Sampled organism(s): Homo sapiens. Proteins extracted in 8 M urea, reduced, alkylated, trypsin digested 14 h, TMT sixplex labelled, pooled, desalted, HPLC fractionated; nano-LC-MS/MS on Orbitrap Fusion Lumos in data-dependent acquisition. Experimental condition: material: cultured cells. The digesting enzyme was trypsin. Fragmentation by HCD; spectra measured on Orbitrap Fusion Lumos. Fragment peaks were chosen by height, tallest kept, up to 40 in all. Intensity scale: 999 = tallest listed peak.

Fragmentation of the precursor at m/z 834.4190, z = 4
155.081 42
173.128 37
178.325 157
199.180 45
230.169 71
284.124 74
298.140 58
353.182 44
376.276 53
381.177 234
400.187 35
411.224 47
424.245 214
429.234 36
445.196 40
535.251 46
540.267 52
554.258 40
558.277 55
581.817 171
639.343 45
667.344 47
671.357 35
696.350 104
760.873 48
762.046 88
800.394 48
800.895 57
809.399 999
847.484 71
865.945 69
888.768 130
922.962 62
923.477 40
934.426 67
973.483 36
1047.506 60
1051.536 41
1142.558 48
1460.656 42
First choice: LLDSLEPPGEPGPSTNIPENDTVDGREEK(tmt), probability 85% or something else, probability 15%
PTMs: a TMT 6/10/11-plex tag on K29; Elemental formula: C139[13C]4H229N36[15N]O54; Bond coverage: 12 of 28; Protein: Protein TFG (TFG, Q92734)
Explained peaks: y1+ at 376.276 | y5+ at 847.484 | y5++ at 424.245 | y8++ at 581.817 | y10++ at 696.350 | y11++ at 760.873 | y12++ at 809.399 | y13++ at 865.945 | y14++ at 922.962 | y15++ at 973.483 | y19++ at 1142.558 | y19+++ at 762.046 | y23+++ at 888.768 | b4+ at 429.234 | b6+ at 671.357 | b10+ at 1051.536 | y12-H2O++ at 800.394 | b4-H2O+ at 411.224 | a2+ at 199.180 | internal-PG at 155.081 | internal-PGE at 284.124 | internal-EPPG at 381.177 | internal-DSLE at 445.196 | internal-PPGEPG at 535.251 | internal-PGPSTN at 554.258 | tag ion at 230.169 | y12-H2O++ isotope at 800.895